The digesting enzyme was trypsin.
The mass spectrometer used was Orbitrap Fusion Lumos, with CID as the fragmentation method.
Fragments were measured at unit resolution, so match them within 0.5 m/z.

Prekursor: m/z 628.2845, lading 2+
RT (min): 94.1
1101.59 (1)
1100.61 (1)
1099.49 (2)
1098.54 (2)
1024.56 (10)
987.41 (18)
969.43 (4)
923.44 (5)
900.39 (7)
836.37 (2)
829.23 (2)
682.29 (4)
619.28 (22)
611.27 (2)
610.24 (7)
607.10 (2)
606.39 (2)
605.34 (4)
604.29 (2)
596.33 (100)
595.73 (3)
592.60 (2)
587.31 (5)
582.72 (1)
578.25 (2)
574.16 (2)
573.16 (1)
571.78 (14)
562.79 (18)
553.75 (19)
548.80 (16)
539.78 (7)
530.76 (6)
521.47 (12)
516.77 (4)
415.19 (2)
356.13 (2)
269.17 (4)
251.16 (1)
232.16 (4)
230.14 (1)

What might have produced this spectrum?
(tmt)-C(cam)YEM(ox)ASHL
Est. probability: 99%

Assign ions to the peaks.
269.17 [y2 +HL], 682.29 [b3 +(tmt)-C(cam)YE], 829.23 [b4 +M(ox)], 900.39 [b5 +A], 987.41 [b6 +S], 562.79 [b7++ +H], 251.16 [y2-H2O], 969.43 [b6-H2O], 553.75 [b7-H2O++], 619.28 [p-H2O++]

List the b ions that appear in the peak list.
b3, b4, b5, b6 and b7.

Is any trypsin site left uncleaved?
Zero missed sites.

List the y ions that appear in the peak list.
y2.

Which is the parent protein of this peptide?
Profilin-1 (Pfn1, P62963), residues 128 to 135.